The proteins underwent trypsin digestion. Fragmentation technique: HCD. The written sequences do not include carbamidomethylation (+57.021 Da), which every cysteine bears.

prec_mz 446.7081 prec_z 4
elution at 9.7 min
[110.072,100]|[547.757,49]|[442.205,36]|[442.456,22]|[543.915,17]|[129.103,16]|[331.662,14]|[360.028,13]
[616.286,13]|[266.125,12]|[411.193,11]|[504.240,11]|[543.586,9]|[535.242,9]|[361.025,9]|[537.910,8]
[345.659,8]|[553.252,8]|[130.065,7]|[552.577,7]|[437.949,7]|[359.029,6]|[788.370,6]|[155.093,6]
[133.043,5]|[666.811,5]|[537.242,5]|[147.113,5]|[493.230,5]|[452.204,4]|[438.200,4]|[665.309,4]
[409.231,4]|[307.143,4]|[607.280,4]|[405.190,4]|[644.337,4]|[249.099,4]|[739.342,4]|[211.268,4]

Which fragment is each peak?
110.072 imm. H; 129.103 y1-H2O; 133.043 imm. C(cam); 147.113 y1; 249.099 b2-NH3; 266.125 b2; 307.143 y2; 345.659 b5^2; 411.193 y10^3; 442.205 precursor-H2O^4; 442.456 precursor-NH3^4; 452.204 b3; 493.230 b12^3; 504.240 y8^2; 535.242 b4-H2O; 547.757 y9^2; 553.252 b4; 607.280 y10-H2O^2; 616.286 y10^2; 665.309 y5; 666.811 y11^2; 739.342 b12^2

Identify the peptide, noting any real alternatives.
{"HQWTHSGERPFNCK": 0.99}